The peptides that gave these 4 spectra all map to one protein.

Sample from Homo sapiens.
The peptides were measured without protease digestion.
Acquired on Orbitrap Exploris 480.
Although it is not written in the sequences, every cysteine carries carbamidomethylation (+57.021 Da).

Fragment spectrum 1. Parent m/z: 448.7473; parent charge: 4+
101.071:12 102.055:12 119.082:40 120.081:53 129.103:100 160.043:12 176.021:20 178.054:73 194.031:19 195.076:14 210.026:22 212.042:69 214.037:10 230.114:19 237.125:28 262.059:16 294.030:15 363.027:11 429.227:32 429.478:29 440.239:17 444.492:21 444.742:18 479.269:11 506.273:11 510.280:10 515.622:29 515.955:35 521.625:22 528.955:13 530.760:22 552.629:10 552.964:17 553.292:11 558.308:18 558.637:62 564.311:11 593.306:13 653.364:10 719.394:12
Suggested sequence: TQEKEQIKTLNNKFA
Estimated probability: 99%
Not ruled out: none
Peaks accounted for: 120.081 is F immonium; 429.227 is b7++; 237.125 is y2+; 521.625 is y13+++; 444.492 is precursor-NH3++++; 230.114 is b2+; 444.742 is precursor-NH3++++ iso1; 593.306 is y5+; 102.055 is E immonium; 101.071 is Q immonium; 564.311 is y14+++; 479.269 is y4+; 653.364 is y11++

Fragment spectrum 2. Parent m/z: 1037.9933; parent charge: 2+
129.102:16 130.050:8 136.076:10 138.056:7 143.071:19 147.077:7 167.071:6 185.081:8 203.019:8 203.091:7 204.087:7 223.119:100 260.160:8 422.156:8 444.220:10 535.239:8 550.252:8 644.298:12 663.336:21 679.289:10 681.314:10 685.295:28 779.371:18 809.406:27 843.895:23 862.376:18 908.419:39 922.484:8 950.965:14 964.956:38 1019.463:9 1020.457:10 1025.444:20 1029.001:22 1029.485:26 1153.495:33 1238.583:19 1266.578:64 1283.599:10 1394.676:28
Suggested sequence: SRAEAESMYQIKYEELQ
Estimated probability: 99%
Not ruled out: none
Peaks accounted for: 1266.578 is b11+; 908.419 is b15++; 964.956 is b16++; 1153.495 is b10+; 1394.676 is b12+; 809.406 is y6+; 1029.485 is precursor-NH3++; 843.895 is b14++; 1025.444 is b9+; 1238.583 is a11+; 779.371 is b13++; 862.376 is b8+; 644.298 is b6+; 136.076 is Y immonium; 444.220 is b4+; 681.314 is y5+; 422.156 is int. YEE; 130.050 is y1-NH3+; 550.252 is int. KYEE; 922.484 is y7+; 260.160 is y2+; 535.239 is int. YEEL; 147.077 is y1+

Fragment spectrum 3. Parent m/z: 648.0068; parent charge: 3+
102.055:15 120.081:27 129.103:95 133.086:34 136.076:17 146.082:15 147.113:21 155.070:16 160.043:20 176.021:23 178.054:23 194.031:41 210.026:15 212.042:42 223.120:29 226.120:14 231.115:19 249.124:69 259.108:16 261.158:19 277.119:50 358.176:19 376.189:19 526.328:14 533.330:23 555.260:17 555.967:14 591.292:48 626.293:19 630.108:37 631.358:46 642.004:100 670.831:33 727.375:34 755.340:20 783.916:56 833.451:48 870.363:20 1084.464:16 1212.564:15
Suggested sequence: EFVLIKKDVDEAYMNK
Estimated probability: 99%
Not ruled out: none
Peaks accounted for: 642.004 is precursor-H2O+++; 129.103 is y1-H2O+; 249.124 is a2+; 783.916 is y13++; 277.119 is b2+; 833.451 is y14++; 727.375 is y12++; 670.831 is y11++; 120.081 is F immonium; 147.113 is y1+; 755.340 is y6+; 870.363 is y7+; 261.158 is y2+; 376.189 is b3+; 358.176 is b3-H2O+; 626.293 is y5+; 555.260 is y4+; 136.076 is Y immonium; 1084.464 is y9+; 259.108 is b2-H2O+; 102.055 is a1+; 1212.564 is y10+; 555.967 is y14+++

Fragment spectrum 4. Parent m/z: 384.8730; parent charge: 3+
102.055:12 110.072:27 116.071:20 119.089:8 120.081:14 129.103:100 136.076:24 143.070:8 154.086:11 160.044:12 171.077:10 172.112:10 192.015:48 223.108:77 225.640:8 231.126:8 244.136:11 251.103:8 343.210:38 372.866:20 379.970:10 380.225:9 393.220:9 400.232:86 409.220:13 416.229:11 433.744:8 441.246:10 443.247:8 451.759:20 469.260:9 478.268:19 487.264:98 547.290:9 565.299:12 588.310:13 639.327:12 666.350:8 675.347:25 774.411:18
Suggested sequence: SYKVSTSGPRA
Estimated probability: 99%
Not ruled out: none
Peaks accounted for: 487.264 is y5+; 400.232 is y4+; 223.108 is a2+; 343.210 is y3+; 675.347 is y7+; 136.076 is Y immonium; 451.759 is y9++; 478.268 is b4+; 774.411 is y8+; 588.310 is y6+; 565.299 is b5+; 244.136 is y5++; 547.290 is b5-H2O+; 469.260 is y5-H2O+; 666.350 is b6+; 251.103 is b2+; 231.126 is b4-NH3++; 443.247 is y9-NH3++

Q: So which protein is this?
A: Keratin, type II cytoskeletal 8 (KRT8, P05787).

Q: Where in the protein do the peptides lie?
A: SYKVSTSGPRA (9-19), TQEKEQIKTLNNKFA (89-103), EFVLIKKDVDEAYMNK (192-207), SRAEAESMYQIKYEELQ (274-290).

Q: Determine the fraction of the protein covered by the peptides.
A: 59 of the 483 residues, or 12%.